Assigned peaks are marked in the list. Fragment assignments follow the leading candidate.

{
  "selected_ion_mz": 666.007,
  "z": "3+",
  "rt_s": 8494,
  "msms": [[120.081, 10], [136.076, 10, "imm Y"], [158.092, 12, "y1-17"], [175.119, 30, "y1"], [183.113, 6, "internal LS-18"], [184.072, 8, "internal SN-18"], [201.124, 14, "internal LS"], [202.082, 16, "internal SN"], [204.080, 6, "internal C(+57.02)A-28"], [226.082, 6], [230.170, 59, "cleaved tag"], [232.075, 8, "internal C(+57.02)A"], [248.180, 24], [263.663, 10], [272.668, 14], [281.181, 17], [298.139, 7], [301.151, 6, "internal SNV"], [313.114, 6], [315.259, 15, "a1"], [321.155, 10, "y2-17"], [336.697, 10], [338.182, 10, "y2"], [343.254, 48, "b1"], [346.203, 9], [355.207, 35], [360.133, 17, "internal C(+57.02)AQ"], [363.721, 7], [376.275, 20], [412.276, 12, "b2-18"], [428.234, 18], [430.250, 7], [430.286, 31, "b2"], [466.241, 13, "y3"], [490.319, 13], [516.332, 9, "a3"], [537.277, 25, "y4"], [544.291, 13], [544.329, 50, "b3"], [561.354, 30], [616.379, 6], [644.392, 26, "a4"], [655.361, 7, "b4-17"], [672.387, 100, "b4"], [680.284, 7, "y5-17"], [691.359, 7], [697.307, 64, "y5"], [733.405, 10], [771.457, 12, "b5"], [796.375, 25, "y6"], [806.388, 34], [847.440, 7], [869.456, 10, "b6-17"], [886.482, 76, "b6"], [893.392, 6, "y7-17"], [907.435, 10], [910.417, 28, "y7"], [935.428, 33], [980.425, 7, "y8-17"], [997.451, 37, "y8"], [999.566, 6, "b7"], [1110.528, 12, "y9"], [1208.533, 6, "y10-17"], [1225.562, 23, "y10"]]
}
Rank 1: (+229.16)-ISNQVDLSNVC(+57.02)AQYR (confidence 99%)
Mods: a TMT 6/10/11-plex tag on the N-terminus and carbamidomethylation on C11
Calculated monoisotopic mass: 1995.0047 Da
Explained intensity: 70%
Bond coverage: 14 of 14
From protein: Nuclear pore complex protein Nup155 (NUP155, O75694)
Position in protein: 907-921
Protein's organism: Homo sapiens
Measured neutral mass: 1994.999 Da
Residues the ladder does not order: none

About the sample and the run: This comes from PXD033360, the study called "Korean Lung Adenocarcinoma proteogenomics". This one is from Homo sapiens. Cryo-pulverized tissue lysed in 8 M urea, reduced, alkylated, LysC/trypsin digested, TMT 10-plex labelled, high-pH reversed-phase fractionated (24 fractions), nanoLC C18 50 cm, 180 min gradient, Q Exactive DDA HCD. Conditions of this sample: material: lung tissue; clinical group: never-smoker lung adenocarcinoma without EGFR or ALK alteration; extract: tryptic peptides, high-pH reversed-phase fraction, global proteome; fraction: 19. Protease: trypsin. Instrument = Q Exactive; fragmentation = HCD.